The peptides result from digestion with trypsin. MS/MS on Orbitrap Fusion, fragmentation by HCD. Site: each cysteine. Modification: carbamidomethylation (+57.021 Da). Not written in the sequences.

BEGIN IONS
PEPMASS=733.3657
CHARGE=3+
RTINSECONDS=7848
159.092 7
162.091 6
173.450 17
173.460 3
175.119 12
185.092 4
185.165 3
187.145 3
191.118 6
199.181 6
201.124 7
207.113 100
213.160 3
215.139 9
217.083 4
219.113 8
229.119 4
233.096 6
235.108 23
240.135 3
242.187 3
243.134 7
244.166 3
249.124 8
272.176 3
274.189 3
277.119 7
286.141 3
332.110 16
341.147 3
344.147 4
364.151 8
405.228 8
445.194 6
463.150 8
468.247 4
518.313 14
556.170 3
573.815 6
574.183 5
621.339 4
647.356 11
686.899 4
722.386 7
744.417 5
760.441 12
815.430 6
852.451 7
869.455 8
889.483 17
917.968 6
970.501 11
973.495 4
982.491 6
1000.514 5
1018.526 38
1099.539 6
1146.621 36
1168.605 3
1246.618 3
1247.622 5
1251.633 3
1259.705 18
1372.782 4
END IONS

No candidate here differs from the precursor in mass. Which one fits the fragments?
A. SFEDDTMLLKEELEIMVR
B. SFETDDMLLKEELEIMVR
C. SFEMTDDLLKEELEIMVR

(C)
In terms of matched b and y ions, the counts are 17 for A, 17 for B and 19 for C.

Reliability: confident, 99%
Ion assignments:
175.119 y1+
201.124 DL-CO internal
207.113 a2+
215.139 EL-CO internal
217.083 TD internal
229.119 DL internal
233.096 MT internal
235.108 b2+
242.187 LK internal
243.134 EL internal
249.124 FE-CO internal
274.189 y2+
277.119 FE internal
332.110 TDD internal
344.147 DDL internal
364.151 b3+
405.228 y3+
445.194 TDDL internal
463.150 MTDD internal
518.313 y4+
573.815 y9++
647.356 y5+
686.899 y11++
744.417 y12++
760.441 y6+
852.451 y14++
889.483 y7+
917.968 y15++
973.495 y16-H2O++
982.491 y16++
1000.514 y8-H2O+
1018.526 y8+
1099.539 parent++
1146.621 y9+
1259.705 y10+
1372.782 y11+